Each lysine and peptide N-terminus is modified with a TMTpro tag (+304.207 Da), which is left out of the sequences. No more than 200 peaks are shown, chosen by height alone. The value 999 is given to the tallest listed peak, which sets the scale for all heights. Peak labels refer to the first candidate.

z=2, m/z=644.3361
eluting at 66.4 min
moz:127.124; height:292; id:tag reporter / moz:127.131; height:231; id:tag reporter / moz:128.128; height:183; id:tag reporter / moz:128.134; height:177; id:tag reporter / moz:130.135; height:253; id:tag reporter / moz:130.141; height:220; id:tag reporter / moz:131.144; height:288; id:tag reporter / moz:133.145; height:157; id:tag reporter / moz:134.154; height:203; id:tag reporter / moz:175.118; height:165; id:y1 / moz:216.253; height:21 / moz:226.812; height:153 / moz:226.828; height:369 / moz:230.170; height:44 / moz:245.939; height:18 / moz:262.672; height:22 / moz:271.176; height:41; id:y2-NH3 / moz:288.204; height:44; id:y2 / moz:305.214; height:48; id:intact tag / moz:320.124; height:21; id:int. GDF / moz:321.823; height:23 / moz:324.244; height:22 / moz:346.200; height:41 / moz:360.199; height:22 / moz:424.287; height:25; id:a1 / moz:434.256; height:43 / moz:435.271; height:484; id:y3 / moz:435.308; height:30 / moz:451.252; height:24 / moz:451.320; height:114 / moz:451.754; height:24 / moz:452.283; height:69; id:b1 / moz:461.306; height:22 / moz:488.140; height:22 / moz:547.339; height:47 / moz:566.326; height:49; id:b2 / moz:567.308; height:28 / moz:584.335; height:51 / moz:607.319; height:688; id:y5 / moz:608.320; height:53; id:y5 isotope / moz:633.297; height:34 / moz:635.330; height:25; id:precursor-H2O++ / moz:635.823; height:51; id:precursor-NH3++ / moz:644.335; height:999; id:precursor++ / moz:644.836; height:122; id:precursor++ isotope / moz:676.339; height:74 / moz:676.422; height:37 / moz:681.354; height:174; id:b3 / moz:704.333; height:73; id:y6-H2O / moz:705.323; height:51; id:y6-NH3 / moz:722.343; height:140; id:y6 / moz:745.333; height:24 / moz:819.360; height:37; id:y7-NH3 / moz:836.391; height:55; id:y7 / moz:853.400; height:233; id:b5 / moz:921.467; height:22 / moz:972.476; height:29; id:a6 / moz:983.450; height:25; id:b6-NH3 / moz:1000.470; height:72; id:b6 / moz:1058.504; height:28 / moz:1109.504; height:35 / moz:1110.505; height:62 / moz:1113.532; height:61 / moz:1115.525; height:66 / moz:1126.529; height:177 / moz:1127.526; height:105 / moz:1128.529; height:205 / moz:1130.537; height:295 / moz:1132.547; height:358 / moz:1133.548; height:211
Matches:
#1 FNDGDFLR, probability 99%
Modifications: only the fixed ones
Molecular formula: C52[13C]7H87N13[15N]2O17
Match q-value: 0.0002
Precursor neutral mass: 1286.658 Da
Stretches of unproven order: G4-D5

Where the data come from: The peptides result from digestion with trypsin. Spectra from Orbitrap Fusion Lumos.